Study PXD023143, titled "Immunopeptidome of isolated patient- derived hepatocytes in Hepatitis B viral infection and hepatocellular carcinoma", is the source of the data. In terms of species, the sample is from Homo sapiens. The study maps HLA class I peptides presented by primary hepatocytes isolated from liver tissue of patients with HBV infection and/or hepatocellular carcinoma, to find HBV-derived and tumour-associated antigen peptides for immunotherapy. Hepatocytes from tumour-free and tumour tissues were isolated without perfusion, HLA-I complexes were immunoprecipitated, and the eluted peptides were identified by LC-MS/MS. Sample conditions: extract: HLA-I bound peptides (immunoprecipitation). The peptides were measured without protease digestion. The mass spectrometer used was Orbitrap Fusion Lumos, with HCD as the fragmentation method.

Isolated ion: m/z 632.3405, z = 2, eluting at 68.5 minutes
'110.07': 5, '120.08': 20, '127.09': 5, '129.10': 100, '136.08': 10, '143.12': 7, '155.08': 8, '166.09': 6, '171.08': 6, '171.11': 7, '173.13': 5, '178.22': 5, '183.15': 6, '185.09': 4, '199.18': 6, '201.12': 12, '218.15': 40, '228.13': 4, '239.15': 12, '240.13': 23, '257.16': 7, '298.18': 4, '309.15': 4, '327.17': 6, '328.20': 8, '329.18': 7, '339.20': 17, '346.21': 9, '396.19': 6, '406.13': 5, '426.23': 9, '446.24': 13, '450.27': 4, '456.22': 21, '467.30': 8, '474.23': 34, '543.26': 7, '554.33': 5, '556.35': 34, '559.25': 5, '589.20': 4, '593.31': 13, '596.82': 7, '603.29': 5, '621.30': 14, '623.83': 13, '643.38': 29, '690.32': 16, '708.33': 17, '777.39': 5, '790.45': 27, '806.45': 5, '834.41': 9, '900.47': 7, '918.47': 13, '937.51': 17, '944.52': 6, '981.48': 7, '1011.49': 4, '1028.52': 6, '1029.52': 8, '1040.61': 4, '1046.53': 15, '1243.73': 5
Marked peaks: 218.15 -> y2 | 346.21 -> y3 | 556.35 -> y5 | 643.38 -> y6 | 790.45 -> y7 | 937.51 -> y8 | 327.17 -> b3 | 474.23 -> b4 | 621.30 -> b5 | 708.33 -> b6 | 918.47 -> b8 | 1046.53 -> b9 | 201.12 -> y2-17 | 328.20 -> y3-18 | 329.18 -> y3-17 | 309.15 -> b3-18 | 456.22 -> b4-18 | 603.29 -> b5-18 | 690.32 -> b6-18 | 900.47 -> b8-18 | 1028.52 -> b9-18 | 171.08 -> a2 | 446.24 -> a4 | 593.31 -> a5 | 623.83 -> precursor-17(2+) | 185.09 -> int SP | 257.16 -> int QK | 298.18 -> int SPL | 339.20 -> int PLQ | 426.23 -> int SPLQ | 467.30 -> int PLQK | 120.08 -> imm. F | 1029.52 -> b9-18 13C
Interpretation: (-17.03)-QSKFFSPLQKA (prob. 0.99)
Modified residues: cyclisation to pyroglutamate on the N-terminus
Monoisotopic mass: 1262.6659 Da
Intensity explained: 61%
Precursor neutral mass: 1262.666 Da
Residues whose order the peaks leave open: Q1-K3, P7-L8, K10-A11